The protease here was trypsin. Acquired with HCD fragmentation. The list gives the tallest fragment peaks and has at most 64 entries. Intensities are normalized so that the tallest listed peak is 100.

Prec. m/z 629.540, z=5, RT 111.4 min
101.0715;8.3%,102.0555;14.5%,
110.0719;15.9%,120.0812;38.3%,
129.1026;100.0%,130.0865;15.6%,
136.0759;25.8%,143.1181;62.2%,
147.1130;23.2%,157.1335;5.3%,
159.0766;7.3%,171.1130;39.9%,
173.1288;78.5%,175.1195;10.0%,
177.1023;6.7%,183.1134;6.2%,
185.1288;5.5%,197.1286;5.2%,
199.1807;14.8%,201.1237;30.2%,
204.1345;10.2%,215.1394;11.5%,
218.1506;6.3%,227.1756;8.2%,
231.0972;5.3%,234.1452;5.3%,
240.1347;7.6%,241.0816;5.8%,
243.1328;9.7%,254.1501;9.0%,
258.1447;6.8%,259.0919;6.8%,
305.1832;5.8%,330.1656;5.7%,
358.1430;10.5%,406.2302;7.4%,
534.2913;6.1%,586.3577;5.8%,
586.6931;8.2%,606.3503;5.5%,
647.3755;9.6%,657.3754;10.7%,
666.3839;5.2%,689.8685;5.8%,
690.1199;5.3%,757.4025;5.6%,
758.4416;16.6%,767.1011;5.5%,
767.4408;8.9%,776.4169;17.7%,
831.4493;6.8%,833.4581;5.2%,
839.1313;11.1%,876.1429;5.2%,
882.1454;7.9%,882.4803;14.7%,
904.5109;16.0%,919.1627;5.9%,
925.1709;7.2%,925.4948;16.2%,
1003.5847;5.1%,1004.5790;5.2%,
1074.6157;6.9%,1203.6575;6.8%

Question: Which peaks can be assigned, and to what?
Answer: [(147.1130, "y1 +K"), (218.1506, "y2 +A"), (305.1832, "y3 +S"), (406.2302, "y4 +T"), (534.2913, "y5 +Q"), (647.3755, "y6 +I"), (776.4169, "y7 +E"), (904.5109, "y8 +K"), (1003.5847, "y9 +V"), (1074.6157, "y10 +A"), (1203.6575, "y11 +E"), (666.3839, "y12++ +K"), (758.4416, "y14++ +AL"), (586.3577, "y16+++ +LK"), (767.1011, "y21+++"), (839.1313, "y23+++ +SE"), (882.1454, "y24+++ +E"), (171.1130, "b2 +VA"), (258.1447, "b3 +S"), (129.1026, "y1-H2O"), (130.0865, "y1-NH3"), (201.1237, "y2-NH3"), (657.3754, "y12-H2O++"), (240.1347, "b3-H2O"), (143.1181, "a2"), (330.1656, "internal SLE"), (101.0715, "imm. Q"), (102.0555, "imm. E"), (586.6931, "y16+++ iso1"), (767.4408, "y21+++ iso1"), (882.4803, "y24+++ iso1"), (1004.5790, "y9 iso1")]

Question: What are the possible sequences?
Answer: VASLEESEGNKQDLKALKEAVKEIQTSAK (confidence 99%)

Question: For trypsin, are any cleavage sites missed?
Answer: 4 found, after K11, K15, K18 and K22.